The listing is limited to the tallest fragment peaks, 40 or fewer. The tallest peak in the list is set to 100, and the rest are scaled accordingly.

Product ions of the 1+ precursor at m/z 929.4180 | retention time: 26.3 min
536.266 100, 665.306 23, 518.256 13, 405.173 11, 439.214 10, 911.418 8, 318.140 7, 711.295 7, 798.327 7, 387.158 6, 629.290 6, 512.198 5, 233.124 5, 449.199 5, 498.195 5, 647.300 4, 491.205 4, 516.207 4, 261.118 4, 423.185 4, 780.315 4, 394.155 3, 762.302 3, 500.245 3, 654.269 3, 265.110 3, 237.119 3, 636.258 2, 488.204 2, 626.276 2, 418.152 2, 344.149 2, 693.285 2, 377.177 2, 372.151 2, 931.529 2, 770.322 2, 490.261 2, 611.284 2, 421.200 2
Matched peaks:
439.214 y4
536.266 y5 +P
665.306 y6 +E
265.110 b2 +TY
394.155 b3 +E
491.205 b4 +P
654.269 b5 +Y
711.295 b6 +G
798.327 b7 +S
421.200 y4-H2O
518.256 y5-H2O
647.300 y6-H2O
636.258 b5-H2O
693.285 b6-H2O
780.315 b7-H2O
237.119 a2
626.276 a5
770.322 a7
911.418 precursor-H2O
233.124 internal PY-CO
261.118 internal PY
318.140 internal PYG
405.173 internal PYGS
Candidates, best first: {"TYEPYGSL": "very strong, 99%"}
Molecular formula: C43H60N8O15
Precursor error: -7.6 ppm
Backbone bonds with an ion: 6 of 7
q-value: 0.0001
Protein match: Interferon-induced protein 44 (IFI44, Q8TCB0)
Measured neutral mass: 928.411 Da

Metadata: The sample was prepared from Homo sapiens. Sample details: material: pleural effusion cells; clinical group: epithelioid malignant pleural mesothelioma; extract: HLA class I peptides (W6/32 immunoprecipitation). The peptides went into the measurement without being digested by a protease. MS instrument: Bruker Daltonics timsTOF series.